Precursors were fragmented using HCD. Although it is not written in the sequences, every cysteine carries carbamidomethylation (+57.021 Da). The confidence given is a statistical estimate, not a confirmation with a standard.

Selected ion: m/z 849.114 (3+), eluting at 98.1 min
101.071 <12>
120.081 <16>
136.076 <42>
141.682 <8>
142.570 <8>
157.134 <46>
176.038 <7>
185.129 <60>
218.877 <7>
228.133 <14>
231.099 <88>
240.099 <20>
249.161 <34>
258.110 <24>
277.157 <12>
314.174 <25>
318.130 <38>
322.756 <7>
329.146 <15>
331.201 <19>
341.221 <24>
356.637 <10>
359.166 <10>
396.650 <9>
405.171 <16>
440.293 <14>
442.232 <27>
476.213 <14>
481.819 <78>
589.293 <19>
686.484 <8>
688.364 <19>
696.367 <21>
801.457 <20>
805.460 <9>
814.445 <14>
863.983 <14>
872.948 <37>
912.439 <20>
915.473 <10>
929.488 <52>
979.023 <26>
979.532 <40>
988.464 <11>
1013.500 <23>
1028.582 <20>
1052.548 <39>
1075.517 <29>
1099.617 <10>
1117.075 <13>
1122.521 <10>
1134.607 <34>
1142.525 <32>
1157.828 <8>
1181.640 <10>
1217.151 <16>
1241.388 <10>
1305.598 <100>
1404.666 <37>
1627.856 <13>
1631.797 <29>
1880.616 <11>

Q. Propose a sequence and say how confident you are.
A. LAEQFVLLNLVYETTDKHLSPD - confident, 99%

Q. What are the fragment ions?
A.
y2	231.099
y3	318.130
y6	696.367
y8	912.439
y9	1013.500
y10	1142.525
y11	1305.598
y12	1404.666
y14	1631.797
y15^2	872.948
y16^2	929.488
y17^2	979.023
y18^2	1052.548
b2	185.129
b3	314.174
b4	442.232
b5	589.293
b6	688.364
b7	801.457
b9	1028.582
a2	157.134
int(LN)	228.133
int(EQ-H2O)	240.099
int(EQ)	258.110
int(AEQ)	329.146
int(LLN)	341.221
int(AEQF)	476.213
imm Q	101.071
imm F	120.081
imm Y	136.076
y17^2 M+1	979.532

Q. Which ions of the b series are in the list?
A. b2, b3, b4, b5, b6, b7 and b9.

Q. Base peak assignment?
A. Ion y11 is the peak at m/z 1305.598: the last 11 residues (YETTDKHLSPD), charge 1+.